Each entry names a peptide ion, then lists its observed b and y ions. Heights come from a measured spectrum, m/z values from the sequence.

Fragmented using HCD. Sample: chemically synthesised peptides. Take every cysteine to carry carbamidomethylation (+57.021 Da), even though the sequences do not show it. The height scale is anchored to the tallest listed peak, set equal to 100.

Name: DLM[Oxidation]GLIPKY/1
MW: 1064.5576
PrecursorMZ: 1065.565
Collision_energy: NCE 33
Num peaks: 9
229.118 2 b2
310.176 14 y2
376.154 12 b3
407.229 100 y3
433.175 66 b4
520.313 16 y4
546.259 69 b5
659.343 10 b6
690.419 2 y6

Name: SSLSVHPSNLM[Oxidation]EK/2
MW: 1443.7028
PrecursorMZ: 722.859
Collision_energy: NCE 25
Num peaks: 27
147.113 6 y1
175.071 2 b2
276.155 5 y2
288.155 4 b3
375.187 9 b4
423.191 5 y3
474.256 6 b5
486.234 26 y8++
535.769 8 y9++
536.275 4 y4
579.285 18 y10++
611.315 57 b6
635.827 15 y11++
649.806 1 b12++
650.318 2 y5
679.343 3 y12++
708.367 1 b7
737.350 5 y6
795.400 2 b8
834.403 100 y7
909.442 3 b9
971.461 50 y8
1022.527 5 b10
1070.530 8 y9
1157.562 8 y10
1169.562 6 b11
1298.604 7 b12

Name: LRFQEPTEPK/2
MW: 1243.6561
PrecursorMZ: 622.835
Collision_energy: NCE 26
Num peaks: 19
147.113 5 y1
244.166 85 y2
270.192 2 b2
373.208 2 y3
417.261 1 b3
436.735 1 b7++
474.256 1 y4
501.256 2 b8++
545.319 2 b4
549.783 1 b9++
566.293 1 y9++
571.309 17 y5
674.362 21 b5
700.351 2 y6
771.415 1 b6
828.410 1 y7
872.462 7 b7
975.478 5 y8
1001.505 100 b8

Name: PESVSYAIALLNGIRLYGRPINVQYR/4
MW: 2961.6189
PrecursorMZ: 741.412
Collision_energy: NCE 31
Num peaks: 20
175.119 8 y1
227.103 65 b2
314.135 34 b3
413.203 13 b4
500.235 6 b5
644.702 3 y16+++
663.298 3 b6
682.397 8 y17+++
689.883 3 y11++
706.076 17 y18+++
743.771 21 y19+++
767.450 41 y20+++
792.436 3 y6
821.804 34 y21+++
850.815 84 y22+++
883.838 19 y23+++
889.489 6 y7
912.848 100 y24+++
955.863 32 y25+++
959.525 6 b18++

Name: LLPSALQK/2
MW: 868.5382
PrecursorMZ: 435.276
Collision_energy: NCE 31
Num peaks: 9
147.113 22 y1
227.175 19 b2
275.171 15 y2
322.192 81 y6++
388.255 11 y3
459.293 14 y4
546.325 37 y5
643.377 100 y6
756.461 2 y7

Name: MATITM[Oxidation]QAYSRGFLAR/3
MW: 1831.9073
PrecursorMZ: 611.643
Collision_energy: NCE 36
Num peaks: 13
175.119 92 y1
203.085 57 b2
304.133 39 b3
403.735 5 y7++
485.267 11 y8++
520.785 21 y9++
563.330 19 y5
584.815 53 y10++
658.332 30 y11++
708.856 100 y12++
765.398 32 y13++
815.922 45 y14++
851.441 23 y15++

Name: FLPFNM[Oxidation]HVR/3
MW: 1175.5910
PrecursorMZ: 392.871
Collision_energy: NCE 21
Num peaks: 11
175.119 2 y1
261.160 9 b2
274.187 1 y2
336.666 1 y5++
410.200 5 y6++
411.246 1 y3
458.727 100 y7++
515.269 2 y8++
558.282 1 y4
672.325 6 y5
819.393 3 y6

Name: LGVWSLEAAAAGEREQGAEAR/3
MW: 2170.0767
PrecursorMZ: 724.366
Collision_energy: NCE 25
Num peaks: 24
171.113 6 b2
175.119 2 y1
246.156 3 y2
270.181 17 b3
456.261 12 b4
458.733 1 y8++
523.255 1 y9++
543.293 5 b5
551.765 8 y10++
587.284 9 y11++
622.803 14 y12++
656.377 5 b6
658.321 21 y13++
693.840 32 y14++
706.370 3 b14++
758.361 57 y15++
785.419 3 b7
814.903 41 y16++
856.456 3 b8
858.419 100 y17++
927.493 1 b9
951.459 75 y18++
1000.993 5 y19++
1029.504 12 y20++

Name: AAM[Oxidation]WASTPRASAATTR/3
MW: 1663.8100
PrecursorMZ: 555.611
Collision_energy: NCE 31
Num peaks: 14
143.081 6 b2
175.119 4 y1
290.117 10 b3
417.233 1 y8++
465.759 6 y9++
476.196 2 b4
516.283 6 y10++
547.233 1 b5
559.799 40 y11++
595.318 70 y12++
606.321 1 y6
677.358 2 y7
688.357 100 y13++
761.875 16 y14++